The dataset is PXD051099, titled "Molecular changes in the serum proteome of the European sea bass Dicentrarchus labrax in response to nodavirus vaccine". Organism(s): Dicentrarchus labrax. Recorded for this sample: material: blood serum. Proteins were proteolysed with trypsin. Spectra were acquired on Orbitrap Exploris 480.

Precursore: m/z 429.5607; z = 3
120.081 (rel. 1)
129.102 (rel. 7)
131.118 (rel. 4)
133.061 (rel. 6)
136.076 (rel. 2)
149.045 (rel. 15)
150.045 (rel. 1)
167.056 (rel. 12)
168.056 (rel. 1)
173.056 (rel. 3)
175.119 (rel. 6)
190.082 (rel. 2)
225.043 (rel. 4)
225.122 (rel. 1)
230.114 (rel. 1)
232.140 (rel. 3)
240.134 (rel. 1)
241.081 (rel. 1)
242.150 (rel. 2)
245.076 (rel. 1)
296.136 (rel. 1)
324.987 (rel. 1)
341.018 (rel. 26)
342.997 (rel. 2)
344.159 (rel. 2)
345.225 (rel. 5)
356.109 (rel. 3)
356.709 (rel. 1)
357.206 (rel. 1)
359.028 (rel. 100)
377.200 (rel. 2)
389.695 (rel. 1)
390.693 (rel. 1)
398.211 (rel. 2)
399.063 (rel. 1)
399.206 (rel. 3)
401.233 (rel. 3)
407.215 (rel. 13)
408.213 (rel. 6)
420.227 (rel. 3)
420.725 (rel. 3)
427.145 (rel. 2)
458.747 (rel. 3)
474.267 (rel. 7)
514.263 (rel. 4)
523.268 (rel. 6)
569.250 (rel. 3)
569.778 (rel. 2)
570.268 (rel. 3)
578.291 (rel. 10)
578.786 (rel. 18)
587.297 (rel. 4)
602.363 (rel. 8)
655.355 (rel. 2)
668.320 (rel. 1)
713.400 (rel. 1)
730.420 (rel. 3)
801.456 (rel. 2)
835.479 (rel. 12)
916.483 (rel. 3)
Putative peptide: IQEDAQKELGR (very high, 99%)
Modifications: none
Monoisotopic mass: 1285.6626 Da
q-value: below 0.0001
From protein: Complement C4B (Chido/Rodgers blood group) (LOC127366977, A0A8C4ES51)
Position in protein: 729-739
Organism: Dicentrarchus labrax
Measured neutral mass: 1285.660 Da
Assignments:
* 175.119 = y1
* 225.122 = b2-17
* 232.140 = y2
* 242.150 = b2
* 345.225 = y3
* 356.709 = y6-18(2+)
* 401.233 = y7(2+)
* 458.747 = y8(2+)
* 474.267 = y4
* 514.263 = y9-18(2+)
* 523.268 = y9(2+)
* 578.291 = y10-18(2+)
* 578.786 = y10-17(2+)
* 587.297 = y10(2+)
* 602.363 = y5
* 713.400 = y6-17
* 730.420 = y6
* 801.456 = y7
* 916.483 = y8